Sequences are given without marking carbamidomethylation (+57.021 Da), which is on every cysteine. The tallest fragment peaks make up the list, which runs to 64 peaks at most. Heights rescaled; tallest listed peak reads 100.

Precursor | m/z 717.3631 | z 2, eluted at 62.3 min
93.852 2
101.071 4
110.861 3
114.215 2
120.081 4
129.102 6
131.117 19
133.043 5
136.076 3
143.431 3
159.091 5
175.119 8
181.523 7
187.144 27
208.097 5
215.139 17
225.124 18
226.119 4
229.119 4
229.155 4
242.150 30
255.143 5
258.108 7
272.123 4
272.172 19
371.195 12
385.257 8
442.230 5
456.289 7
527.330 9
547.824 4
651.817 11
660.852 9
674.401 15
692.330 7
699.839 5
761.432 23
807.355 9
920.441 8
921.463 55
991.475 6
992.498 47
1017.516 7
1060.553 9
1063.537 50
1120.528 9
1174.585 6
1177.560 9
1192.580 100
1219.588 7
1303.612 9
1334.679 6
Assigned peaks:
ion	m/z
y1	175.119
y2	272.172
y3	385.257
y4	456.289
y5	527.330
y6	674.401
y7	761.432
y8	921.463
y9	992.498
y10	1063.537
y11	1192.580
b2	242.150
b3	371.195
b4	442.230
y2-NH3	255.143
y12-NH3	1303.612
y12-H2O^2	651.817
b2-NH3	225.124
internal QE	258.108
internal EAA	272.123
Q immonium	101.071
F immonium	120.081
C(cam) immonium	133.043
Plausible peptides:
- LQEAACSFAALPR [almost certain]
Mods: only the fixed ones
Theoretical neutral mass: 1432.7133 Da
Bond coverage: 11 of 12
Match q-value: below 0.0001
From protein: Bromodomain-containing protein (TGME49_264640, S8GH82)
Position in protein: 273-285
Taxon: Toxoplasma gondii
Another precursor seems to contribute: TLVEALDTM[+15.9949]EAPK (2+, m/z 717.36): b2 215.139, y6 692.330, y7 807.355, y8 920.441, y9 991.475, y10 1120.528, y11 1219.588

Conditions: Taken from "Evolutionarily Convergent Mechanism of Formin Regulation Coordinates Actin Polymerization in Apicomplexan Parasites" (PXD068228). Taxonomy: Toxoplasma gondii ME49. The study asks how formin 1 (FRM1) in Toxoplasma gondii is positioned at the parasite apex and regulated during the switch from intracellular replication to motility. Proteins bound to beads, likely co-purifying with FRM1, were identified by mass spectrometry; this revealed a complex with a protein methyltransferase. Sample details: strain: ME49; extract: in-gel tryptic digest. Enzyme used for proteolysis: trypsin. Instrument used: Orbitrap Eclipse.